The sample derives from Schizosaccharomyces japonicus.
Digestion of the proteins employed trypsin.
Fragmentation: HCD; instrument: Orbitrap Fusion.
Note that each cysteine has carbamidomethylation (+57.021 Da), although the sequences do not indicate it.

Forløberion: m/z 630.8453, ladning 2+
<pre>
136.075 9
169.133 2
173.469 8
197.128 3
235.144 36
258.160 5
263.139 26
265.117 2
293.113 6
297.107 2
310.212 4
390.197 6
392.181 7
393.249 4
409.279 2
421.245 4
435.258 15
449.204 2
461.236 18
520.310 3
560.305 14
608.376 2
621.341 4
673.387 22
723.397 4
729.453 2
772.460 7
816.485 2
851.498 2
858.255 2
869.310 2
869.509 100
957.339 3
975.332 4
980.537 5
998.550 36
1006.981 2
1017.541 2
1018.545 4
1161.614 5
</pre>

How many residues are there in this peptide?
Residue count: 12.

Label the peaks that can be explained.
869.51 is y9 | 235.14 is a2 | 998.55 is y10 | 263.14 is b2 | 673.39 is y7 | 461.24 is y5 | 435.26 is y9(2+) | 560.31 is y6 | 136.08 is immonium Y | 772.46 is y8 | 392.18 is b3 | 293.11 is YE internal | 390.20 is y4 | 980.54 is y10-H2O | 1161.61 is y11 | 310.21 is PVL internal | 197.13 is PV internal | 169.13 is PV-CO internal | 409.28 is PVLV internal | 851.50 is y9-H2O | 265.12 is YE-CO internal

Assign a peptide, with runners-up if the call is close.
VYEPVLVAGADK [very high]

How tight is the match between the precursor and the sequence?
Error in ppm: -0.1 (calculated m/z 630.8454).